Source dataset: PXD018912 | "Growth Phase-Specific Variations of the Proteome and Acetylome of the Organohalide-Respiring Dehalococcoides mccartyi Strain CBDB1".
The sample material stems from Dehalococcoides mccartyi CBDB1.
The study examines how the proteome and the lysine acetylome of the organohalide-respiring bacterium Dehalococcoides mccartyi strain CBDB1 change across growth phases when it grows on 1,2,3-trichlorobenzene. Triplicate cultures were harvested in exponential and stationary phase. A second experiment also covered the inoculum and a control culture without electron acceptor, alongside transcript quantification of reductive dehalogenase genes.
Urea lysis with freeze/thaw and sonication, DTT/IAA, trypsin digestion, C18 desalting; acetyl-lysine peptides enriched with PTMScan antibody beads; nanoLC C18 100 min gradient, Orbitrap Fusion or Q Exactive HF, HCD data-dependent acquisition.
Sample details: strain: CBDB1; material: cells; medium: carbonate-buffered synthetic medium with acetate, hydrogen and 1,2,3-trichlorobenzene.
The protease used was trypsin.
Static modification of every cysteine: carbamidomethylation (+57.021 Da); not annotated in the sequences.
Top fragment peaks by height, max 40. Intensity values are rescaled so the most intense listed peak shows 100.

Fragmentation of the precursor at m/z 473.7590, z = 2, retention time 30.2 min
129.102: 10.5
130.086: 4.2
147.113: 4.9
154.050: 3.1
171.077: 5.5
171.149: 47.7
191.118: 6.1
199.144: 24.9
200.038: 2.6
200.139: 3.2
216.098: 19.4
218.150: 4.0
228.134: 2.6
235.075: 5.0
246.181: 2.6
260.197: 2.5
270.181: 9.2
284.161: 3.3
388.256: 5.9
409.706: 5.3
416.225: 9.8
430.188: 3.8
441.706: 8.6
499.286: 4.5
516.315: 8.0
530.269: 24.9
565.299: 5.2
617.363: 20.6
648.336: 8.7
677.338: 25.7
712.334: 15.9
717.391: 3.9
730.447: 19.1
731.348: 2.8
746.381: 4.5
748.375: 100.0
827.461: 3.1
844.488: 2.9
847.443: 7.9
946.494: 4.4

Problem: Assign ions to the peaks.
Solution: a2 = 171.149 | b2 = 199.144 | b3 = 270.181 | y4 = 416.225 | y5 = 530.269 | y6 = 677.338 | y7-NH3 = 731.348 | y7 = 748.375 | y8 = 847.443

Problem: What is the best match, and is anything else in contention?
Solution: VVAFNGSPR
Estimated confidence: near certain
Probably mixed in: TNLTQGLAK, 2+, precursor 473.27. Ions: y1 = 147.113 | b2 = 216.098 | y2 = 218.150 | y4 = 388.256 | y5 = 516.315 | y6 = 617.363 | y7 = 730.447 | y8 = 844.488